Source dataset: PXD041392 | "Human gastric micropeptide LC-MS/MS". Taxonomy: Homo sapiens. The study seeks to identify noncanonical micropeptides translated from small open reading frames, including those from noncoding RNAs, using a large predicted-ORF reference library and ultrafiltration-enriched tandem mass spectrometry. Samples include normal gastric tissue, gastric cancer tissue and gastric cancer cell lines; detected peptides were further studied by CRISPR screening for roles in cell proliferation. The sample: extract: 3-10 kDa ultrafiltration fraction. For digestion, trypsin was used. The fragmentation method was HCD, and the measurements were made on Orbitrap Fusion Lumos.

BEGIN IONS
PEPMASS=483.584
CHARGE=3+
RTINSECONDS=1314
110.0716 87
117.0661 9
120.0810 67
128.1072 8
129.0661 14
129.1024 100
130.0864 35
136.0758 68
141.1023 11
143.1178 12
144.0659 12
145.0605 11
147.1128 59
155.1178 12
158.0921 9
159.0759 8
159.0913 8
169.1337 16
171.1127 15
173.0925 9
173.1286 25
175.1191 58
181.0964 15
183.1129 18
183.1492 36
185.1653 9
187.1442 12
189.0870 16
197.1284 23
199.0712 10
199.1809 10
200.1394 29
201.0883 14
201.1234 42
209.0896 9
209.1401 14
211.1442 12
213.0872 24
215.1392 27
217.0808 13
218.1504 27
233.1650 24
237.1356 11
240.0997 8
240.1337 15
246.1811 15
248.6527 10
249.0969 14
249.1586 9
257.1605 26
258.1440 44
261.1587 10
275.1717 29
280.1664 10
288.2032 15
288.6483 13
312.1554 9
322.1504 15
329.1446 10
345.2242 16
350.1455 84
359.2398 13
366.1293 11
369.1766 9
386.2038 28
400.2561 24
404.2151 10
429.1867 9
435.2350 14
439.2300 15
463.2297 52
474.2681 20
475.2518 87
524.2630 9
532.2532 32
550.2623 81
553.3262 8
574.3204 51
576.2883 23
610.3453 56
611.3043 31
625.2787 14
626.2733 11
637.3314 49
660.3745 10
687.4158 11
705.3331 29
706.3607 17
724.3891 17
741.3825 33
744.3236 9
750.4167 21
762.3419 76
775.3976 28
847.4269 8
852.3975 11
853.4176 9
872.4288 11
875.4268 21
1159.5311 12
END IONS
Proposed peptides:
1. QVLKGM(ox)SDVAQEK (confidence 0.80)
2. QVLKGM(ox)SDVAEQK (confidence 0.10)
Identified fragments under the best match: y1-H2O+ (129.1024) | y4+ (475.2518) | y1+ (147.1128) | y5+ (574.3204) | y2-H2O+ (258.1440) | y1-NH3+ (130.0864) | a2+ (200.1394) | y3-H2O+ (386.2038) | b8+ (875.4268) | y3+ (404.2151)